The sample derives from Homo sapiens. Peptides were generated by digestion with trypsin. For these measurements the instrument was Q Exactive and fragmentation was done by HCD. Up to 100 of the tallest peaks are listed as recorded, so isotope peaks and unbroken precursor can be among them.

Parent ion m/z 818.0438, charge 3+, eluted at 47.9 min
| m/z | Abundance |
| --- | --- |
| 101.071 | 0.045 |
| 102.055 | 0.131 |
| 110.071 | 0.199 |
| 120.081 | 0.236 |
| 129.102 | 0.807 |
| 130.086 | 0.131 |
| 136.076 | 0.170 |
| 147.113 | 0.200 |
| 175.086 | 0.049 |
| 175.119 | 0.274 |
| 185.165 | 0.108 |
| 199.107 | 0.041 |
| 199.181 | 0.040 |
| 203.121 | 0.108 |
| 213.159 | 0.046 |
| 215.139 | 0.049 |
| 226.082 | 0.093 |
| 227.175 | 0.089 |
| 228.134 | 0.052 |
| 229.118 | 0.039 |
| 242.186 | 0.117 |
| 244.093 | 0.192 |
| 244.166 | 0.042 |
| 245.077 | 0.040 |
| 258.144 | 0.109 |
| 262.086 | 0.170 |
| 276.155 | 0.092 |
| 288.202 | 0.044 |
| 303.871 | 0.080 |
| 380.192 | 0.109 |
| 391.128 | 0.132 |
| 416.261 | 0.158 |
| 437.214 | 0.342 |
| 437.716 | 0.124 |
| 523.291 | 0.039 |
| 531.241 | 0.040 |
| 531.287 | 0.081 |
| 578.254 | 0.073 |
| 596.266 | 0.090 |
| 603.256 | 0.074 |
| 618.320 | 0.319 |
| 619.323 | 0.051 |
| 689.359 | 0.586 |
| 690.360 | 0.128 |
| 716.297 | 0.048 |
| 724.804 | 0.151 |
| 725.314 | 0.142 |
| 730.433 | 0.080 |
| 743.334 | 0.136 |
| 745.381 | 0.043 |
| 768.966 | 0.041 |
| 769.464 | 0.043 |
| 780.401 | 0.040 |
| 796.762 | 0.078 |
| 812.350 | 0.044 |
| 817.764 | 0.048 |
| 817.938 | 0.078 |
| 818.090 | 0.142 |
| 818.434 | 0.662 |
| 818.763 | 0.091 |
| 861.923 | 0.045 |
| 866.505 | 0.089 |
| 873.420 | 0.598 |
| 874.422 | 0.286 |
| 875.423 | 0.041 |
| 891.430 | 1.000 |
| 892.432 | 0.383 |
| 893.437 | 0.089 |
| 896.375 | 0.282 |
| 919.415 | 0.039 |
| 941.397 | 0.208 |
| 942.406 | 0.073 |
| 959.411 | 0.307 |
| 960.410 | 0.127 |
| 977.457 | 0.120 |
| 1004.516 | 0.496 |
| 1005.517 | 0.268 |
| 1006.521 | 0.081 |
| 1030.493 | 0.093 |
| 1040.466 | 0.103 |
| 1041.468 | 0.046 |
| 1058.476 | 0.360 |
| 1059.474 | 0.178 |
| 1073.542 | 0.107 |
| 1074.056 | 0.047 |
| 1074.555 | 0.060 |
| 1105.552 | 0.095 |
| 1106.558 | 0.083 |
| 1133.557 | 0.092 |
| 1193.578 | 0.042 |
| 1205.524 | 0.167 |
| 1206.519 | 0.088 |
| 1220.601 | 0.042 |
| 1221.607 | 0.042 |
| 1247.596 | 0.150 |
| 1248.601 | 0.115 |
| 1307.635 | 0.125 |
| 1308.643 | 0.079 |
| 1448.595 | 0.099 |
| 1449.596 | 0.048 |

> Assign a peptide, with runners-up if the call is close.
ELHSEFSEVM(ox)NEIW(ox)ASDQIR, good, 90%

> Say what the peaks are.
101.07: immonium Q, 102.06: a1, 110.07: immonium H, 120.08: immonium F, 175.12: y1, 215.14: a2, 226.08: int(NE-H2O), 229.12: int(EV), 244.09: int(NE), 262.09: int(M(ox)N), 288.20: y2, 380.19: b3, 391.13: int(M(ox)NE), 416.26: y3, 437.21: y7-H2O²⁺, 437.72: y7-H2O²⁺ M+1, 531.29: y4, 578.25: b5-H2O, 596.27: b5, 603.26: b10²⁺, 618.32: y5, 619.32: y5 M+1, 689.36: y6, 690.36: y6 M+1, 716.30: b12-NH3²⁺, 724.80: b12²⁺, 743.33: b6, 873.42: y7-H2O, 874.42: y7-H2O M+1, 875.42: y7-H2O M+2, 891.43: y7, 892.43: y7 M+1, 893.44: y7 M+2, 941.40: b8-H2O, 942.41: b8-H2O M+1, 959.41: b8, 960.41: b8 M+1, 1004.52: y8, 1005.52: y8 M+1, 1006.52: y8 M+2, 1040.47: b9-H2O, 1041.47: b9-H2O M+1, 1058.48: b9, 1059.47: b9 M+1, 1133.56: y9, 1205.52: b10, 1206.52: b10 M+1, 1247.60: y10, 1248.60: y10 M+1, 1448.60: b12, 1449.60: b12 M+1

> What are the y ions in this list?
y1, y2, y3, y4, y5, y6, y7, y8, y9 and y10.

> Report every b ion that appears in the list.
b3, b5, b6, b8, b9, b10 and b12.

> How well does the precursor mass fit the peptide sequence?
From the calculated m/z, 818.0410, an error of +3.4 ppm follows.